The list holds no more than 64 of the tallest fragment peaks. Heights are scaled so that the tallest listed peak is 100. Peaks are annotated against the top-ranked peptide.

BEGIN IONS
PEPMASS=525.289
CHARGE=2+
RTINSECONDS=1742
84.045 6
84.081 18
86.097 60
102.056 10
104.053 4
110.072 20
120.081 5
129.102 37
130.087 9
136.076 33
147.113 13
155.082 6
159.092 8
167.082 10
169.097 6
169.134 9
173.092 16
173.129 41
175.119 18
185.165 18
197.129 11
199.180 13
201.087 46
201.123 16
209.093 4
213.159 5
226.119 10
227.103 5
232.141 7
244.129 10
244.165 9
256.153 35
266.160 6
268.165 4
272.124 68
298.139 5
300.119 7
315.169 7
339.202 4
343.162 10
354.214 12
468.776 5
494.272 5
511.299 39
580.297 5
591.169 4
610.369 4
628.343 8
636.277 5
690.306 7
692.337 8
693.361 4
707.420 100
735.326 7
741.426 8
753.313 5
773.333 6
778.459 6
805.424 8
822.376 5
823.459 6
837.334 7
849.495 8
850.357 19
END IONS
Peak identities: imm E-H2O = 84.045; imm E = 102.056; int. AP = 169.097; int. PV-CO = 169.134; a2 = 173.092; y1 = 175.119; int. PV = 197.129; b2 = 201.087; a3 = 244.129; y5 2+ = 256.153; int. APV = 268.165; b3 = 272.124; a4 = 315.169; int. AAPV = 339.202; b4 = 343.162; y7 2+ = 354.214; y5-NH3 = 494.272; y5 = 511.299; y6 = 610.369; y7 = 707.420; y8 = 778.459; y9 = 849.495
Top candidate: AEAAPVPPAAR (0.99)
Modified residues: none; Monoisotopic mass: 1048.5665 Da; Backbone bonds with an ion: 6 of 10; Protein match: Uncharacterized protein (F7D13_08705, A0ABX6EJB8); Neutral mass: 1048.563 Da; Order not fixed by the main ion series: A1-E2, P7-A10

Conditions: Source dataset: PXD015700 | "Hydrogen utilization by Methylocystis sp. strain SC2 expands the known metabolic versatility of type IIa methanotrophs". The origin of the sample is Methylocystis hydrogenophila. The sample: strain: SC2; material: cells. Protein cleavage by trypsin. Instrument | Q Exactive.